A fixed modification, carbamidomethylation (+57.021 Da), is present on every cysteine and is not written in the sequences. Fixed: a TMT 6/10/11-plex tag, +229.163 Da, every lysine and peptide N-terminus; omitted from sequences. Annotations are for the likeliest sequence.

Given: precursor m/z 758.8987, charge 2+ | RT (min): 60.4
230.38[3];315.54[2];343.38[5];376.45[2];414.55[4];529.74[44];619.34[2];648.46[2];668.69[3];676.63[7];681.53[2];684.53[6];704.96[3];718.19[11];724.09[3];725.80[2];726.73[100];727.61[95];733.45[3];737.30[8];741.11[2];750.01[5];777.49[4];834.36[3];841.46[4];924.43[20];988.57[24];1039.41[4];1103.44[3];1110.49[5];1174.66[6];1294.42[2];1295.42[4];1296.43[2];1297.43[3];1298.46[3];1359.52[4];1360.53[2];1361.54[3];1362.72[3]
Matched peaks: 376.45: y1 +K | 841.46: y5 | 988.57: y6 +F | 1103.44: y7 +D | 1174.66: y8 +A | 343.38: b1 +L | 414.55: b2 +A | 529.74: b3 +D | 676.63: b4 +F | 733.45: b5 +G | 834.36: b6 +T | 315.54: a1 | 648.46: a4 | 750.01: p-18^2
Top candidate: LADFGTCM(ox)K (firm)
PTMs: oxidation on M8
Elemental formula: C60[13C]8H111N13[15N]2O19S2
Calculated monoisotopic mass: 1515.7831 Da
Precursor error: -0.2 ppm
Matched intensity: 27%
Bond coverage: 7 of 8
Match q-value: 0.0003
Observed mass: 1515.783 Da
Order taken from the database: C7-M8

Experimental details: The specimen is from Homo sapiens. Sample conditions: run type: fraction series; material: hiPSC-derived pancreatic endocrine cells and adult pancreatic islets (mixed in TMT pool); extract: basic pH reversed-phase peptide fraction. Protein digestion was performed with trypsin. The mass spectrometer used was Orbitrap Fusion, with CID as the fragmentation method. Fragment m/z values are accurate only to about 0.5.